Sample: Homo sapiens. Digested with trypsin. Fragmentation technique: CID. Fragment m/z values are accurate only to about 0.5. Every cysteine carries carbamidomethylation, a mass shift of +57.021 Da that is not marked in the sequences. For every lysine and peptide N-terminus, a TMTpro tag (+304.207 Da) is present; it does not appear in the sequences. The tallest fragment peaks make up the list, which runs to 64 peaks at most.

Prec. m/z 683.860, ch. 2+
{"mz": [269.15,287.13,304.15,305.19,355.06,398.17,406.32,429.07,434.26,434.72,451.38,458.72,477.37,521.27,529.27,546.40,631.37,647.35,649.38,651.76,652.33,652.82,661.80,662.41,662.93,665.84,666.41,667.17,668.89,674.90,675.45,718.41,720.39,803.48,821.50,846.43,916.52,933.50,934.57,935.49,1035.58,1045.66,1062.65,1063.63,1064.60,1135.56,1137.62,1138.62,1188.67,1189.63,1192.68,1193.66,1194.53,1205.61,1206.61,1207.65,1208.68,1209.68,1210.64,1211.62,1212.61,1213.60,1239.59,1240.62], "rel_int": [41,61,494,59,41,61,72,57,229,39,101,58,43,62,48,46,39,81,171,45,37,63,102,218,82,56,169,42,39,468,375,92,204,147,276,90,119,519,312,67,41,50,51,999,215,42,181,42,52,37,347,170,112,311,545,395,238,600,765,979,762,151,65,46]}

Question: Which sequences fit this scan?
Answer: ESQATLEER
Posterior probability: 99%
Other possibilities: none

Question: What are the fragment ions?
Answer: 304.15 -> y2; 546.40 -> y4; 647.35 -> y5; 718.41 -> y6; 846.43 -> y7; 933.50 -> y8; 434.26 -> b1; 521.27 -> b2; 649.38 -> b3; 720.39 -> b4; 821.50 -> b5; 1063.63 -> b7; 1192.68 -> b8; 287.13 -> y2-NH3; 529.27 -> y4-NH3; 631.37 -> b3-H2O; 803.48 -> b5-H2O; 1045.66 -> b7-H2O; 406.32 -> a1; 1035.58 -> a7; 916.52 -> b6-H2O or y8-NH3; 674.90 -> parent-H2O^2; 1064.60 -> b7 M+1; 1193.66 -> b8 M+1